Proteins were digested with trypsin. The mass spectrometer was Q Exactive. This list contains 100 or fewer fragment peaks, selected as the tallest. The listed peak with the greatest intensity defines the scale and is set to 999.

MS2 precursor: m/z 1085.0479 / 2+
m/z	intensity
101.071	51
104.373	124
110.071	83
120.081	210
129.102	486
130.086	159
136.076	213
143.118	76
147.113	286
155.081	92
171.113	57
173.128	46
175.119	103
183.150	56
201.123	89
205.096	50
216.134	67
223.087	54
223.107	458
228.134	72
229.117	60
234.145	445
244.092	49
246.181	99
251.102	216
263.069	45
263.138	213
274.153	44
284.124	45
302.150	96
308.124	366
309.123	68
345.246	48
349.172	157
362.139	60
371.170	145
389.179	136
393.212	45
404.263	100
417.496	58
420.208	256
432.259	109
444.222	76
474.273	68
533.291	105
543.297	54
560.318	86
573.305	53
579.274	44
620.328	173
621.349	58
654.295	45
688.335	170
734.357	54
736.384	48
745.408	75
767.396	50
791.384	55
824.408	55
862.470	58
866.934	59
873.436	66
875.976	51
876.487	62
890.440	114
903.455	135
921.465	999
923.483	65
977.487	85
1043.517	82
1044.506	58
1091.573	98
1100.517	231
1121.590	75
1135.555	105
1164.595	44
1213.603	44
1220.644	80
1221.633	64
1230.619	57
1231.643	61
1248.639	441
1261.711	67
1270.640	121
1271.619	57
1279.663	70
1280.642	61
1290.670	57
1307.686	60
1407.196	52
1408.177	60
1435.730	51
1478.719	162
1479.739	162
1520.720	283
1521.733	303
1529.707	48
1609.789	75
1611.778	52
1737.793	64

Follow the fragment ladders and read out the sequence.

The 2+ precursor at m/z 1085.0479 corresponds to a neutral mass of 2168.081 Da.

We read the y series from the C-terminus, starting from water plus a proton (19.018):
y1 147.113: +128.095 = K
y2 234.145: +87.032 = S
y3 349.172: +115.027 = D
y4 420.208: +71.036 = A
y5 533.291: +113.083 = L/I
y6 620.328: +87.037 = S
y7 767.396: +147.068 = F
y8 824.408: +57.012 = G
y9 921.465: +97.057 = P
y11 1091.573: +170.108 = possibly A + V, or G + L/I (order not shown)
y13 1279.663: +188.090 = possibly S + T (order not shown)
y 1609.789: +330.126 = an unassigned stretch
Last y ion to MH+: 559.30 = an unassigned stretch

Here is the b series, read from the N-terminus and starting from a proton (1.007):
b 432.259: +431.252 = an unassigned stretch
b 560.318: +128.059 = Q
b 734.357: +174.039 = an unassigned stretch
b 791.384: +57.027 = G
b 977.487: +186.103 = possibly S + V (order not shown)
b 1135.555: +158.068 = possibly A + S, or G + T (order not shown)
b 1248.639: +113.084 = L/I

The complement of y 1279.663 lies 99.05 from b 791.384: V
The complement of y 1279.663 lies 87.05 from b 977.487: S
The complement of y 1091.573 lies 101.04 from b 977.487: T
The complement of y 1091.573 lies 57.03 from b 1135.555: G

Reading, N- to C-terminus: [431.252]Q[174.039]GVSTGLPGFSLADSK (unresolved stretches are given as masses). L = Leu or Ile.

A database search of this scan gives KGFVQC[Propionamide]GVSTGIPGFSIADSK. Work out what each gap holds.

Gap 431.252 -> KGFV (431.253)
Gap 174.039 -> C[Propionamide] (174.046)
The peptide's calculated mass is 2168.094 Da.

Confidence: 90%
Fragment annotation:
101.071 → imm(Q)
120.081 → imm(F)
129.102 → y1-H2O
130.086 → y1-NH3
147.113 → y1
216.134 → y2-H2O
234.145 → y2
302.150 → int(PGF)
349.172 → y3
389.179 → int(PGFS)
404.263 → a4
420.208 → y4
432.259 → b4
533.291 → y5
543.297 → b5-NH3
560.318 → b5
573.305 → int(PGFSIA)
620.328 → y6
734.357 → b6
767.396 → y7
791.384 → b7
824.408 → y8
866.934 → b17-NH3²⁺
873.436 → b8-NH3
903.455 → y9-H2O
921.465 → y9
977.487 → b9
1091.573 → y11
1135.555 → b11
1220.644 → a12
1230.619 → b12-H2O
1248.639 → b12
1279.663 → y13
1435.730 → y15
1609.789 → y16